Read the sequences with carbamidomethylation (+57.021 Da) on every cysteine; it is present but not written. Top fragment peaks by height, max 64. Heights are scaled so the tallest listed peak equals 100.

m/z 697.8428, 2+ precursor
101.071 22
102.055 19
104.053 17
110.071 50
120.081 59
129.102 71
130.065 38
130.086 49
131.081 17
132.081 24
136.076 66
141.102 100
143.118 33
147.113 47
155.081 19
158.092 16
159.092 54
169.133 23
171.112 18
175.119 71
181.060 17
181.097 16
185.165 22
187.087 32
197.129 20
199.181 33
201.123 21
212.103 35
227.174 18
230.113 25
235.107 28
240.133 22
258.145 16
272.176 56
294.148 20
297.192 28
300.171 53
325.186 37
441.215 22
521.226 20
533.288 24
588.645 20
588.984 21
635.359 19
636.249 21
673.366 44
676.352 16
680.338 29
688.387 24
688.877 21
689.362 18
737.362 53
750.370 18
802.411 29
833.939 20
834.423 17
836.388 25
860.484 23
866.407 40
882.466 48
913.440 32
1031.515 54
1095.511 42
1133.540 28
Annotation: 147.11: y1 +K; 294.15: y2 +M(ox); 441.22: y3 +F; 680.34: y6 +PAA; 737.36: y7 +G; 866.41: y8 +E; 1095.51: y10 +TQ; 300.17: b2 +LW; 129.10: y1-H2O; 130.09: y1-NH3; 673.37: y7-CH4SO; 802.41: y8-CH4SO; 1031.52: y10-CH4SO; 272.18: a2; 240.13: internal PAA; 101.07: imm. Q; 102.06: imm. E; 104.05: imm. M; 120.08: imm. F; 159.09: imm. W
Proposed peptide: LWTQEGPAAFM(ox)K (0.99)
Mods: oxidation on M11
Formula: C64H95N15O18S
Calculated monoisotopic mass: 1393.6700 Da
Mass error: +0.7 ppm
Bonds covered: 7 of 11
Taxon: Mus musculus

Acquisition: The biological source of the sample is Mus musculus. Conditions of this sample: genotype: wild type. Digestion protease: trypsin. Mass spectrometer: Q Exactive Plus. Fragmentation method: HCD.